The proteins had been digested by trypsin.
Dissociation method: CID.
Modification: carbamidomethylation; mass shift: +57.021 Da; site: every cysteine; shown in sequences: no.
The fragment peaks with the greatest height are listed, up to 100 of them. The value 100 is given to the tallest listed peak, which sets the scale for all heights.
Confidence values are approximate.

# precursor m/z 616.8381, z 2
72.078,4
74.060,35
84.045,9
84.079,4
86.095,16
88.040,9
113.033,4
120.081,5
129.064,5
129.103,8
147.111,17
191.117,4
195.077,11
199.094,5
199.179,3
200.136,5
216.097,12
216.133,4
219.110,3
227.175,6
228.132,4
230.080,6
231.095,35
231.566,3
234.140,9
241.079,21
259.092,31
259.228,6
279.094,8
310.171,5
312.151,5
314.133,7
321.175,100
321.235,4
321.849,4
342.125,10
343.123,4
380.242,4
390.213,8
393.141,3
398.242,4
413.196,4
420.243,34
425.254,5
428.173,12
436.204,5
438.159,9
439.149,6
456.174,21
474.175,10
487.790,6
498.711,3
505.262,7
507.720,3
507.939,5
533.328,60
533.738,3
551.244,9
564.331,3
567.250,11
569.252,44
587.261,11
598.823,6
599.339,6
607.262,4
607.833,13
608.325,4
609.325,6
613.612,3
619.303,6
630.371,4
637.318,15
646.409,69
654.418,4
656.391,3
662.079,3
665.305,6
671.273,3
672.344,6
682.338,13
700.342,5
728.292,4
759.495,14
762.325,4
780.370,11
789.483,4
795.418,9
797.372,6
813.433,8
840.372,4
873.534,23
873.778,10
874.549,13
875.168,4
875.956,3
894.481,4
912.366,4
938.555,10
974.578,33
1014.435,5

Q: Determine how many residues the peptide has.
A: Residue count: 11.

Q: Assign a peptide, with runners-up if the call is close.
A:
* EETNLIIVSSK	confident

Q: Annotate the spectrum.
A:
147.111  y1
234.140  y2
321.175  y3
420.243  y4
533.328  y5
646.409  y6
759.495  y7
873.534  y8
974.578  y9
487.790  y9²⁺
259.092  b2
474.175  b4
587.261  b5
700.342  b6
813.433  b7
129.103  y1-H2O
216.133  y2-H2O
241.079  b2-H2O
342.125  b3-H2O
456.174  b4-H2O
569.252  b5-H2O
682.338  b6-H2O
795.418  b7-H2O
894.481  b8-H2O
231.095  a2
607.833  p-H2O²⁺
608.325  p-NH3²⁺
199.179  int LI-CO
200.136  int NL-CO
216.097  int TN
227.175  int LI
228.132  int NL
72.078  imm V
74.060  imm T
84.045  imm E-H2O
84.079  imm K-NH3
86.095  imm L/I

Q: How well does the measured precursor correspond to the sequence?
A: Calc. m/z 616.8403, error -3.5 ppm.

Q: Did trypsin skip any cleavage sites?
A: No missed sites.

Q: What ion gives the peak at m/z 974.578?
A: The annotation at m/z 974.578 is y9, which stands for the last 9 residues (TNLIIVSSK), charge 1+.

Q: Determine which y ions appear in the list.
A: y1, y2, y3, y4, y5, y6, y7, y8 and y9.